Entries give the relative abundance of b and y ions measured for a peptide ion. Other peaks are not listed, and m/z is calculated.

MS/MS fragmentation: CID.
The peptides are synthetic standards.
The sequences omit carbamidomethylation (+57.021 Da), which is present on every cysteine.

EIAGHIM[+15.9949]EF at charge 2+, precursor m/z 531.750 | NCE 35
166.086	452	y1+
243.134	83	b2+
254.629	36	b5++
295.129	428	y2+
314.171	166	b3+
371.193	36	b4+
375.168	24	y6++
384.689	48	b7++
410.687	309	y7++
442.164	155	y3+
449.210	999	b8++
467.229	107	y8++
508.251	190	b5+
555.248	59	y4+
621.336	59	b6+
692.307	36	y5+
749.329	285	y6+
768.371	357	b7+
820.366	392	y7+
897.413	285	b8+
933.450	12	y8+

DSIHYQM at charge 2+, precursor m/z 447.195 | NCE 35
150.058	310	y1+
203.066	100	b2+
278.117	30	y2+
289.623	30	y4++
316.150	80	b3+
346.165	30	y5++
372.669	320	b6++
389.681	50	y6++
441.180	20	y3+
453.209	50	b4+
578.239	90	y4+
616.273	110	b5+
691.323	140	y5+
744.331	999	b6+

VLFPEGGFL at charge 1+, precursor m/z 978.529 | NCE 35
586.324	30	b5+
619.309	999	y6+
643.345	40	b6+
700.366	100	b7+
766.377	609	y7+
847.435	440	b8+
879.461	20	y8+

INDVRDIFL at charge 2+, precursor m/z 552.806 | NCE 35
228.134	111	b2+
279.170	616	y2+
343.161	91	b3+
357.182	20	b6++
392.254	20	y3+
413.725	91	b7++
439.243	71	y7++
442.230	40	b4+
487.259	676	b8++
496.264	101	y8++
507.281	30	y4+
598.331	61	b5+
663.382	121	y5+
713.358	71	b6+
762.451	101	y6+
826.442	999	b7+
877.478	353	y7+
973.510	373	b8+
991.521	71	y8+

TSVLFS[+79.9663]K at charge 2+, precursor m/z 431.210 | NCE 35
147.113	100	y1+
189.087	619	b2+
287.635	30	y4++
288.155	380	b3+
314.111	140	y2+
337.170	240	y5++
380.686	90	y6++
401.239	549	b4+
461.180	440	y3+
548.308	60	b5+
574.264	869	y4+
673.332	999	y5+
715.306	40	b6+
760.364	70	y6+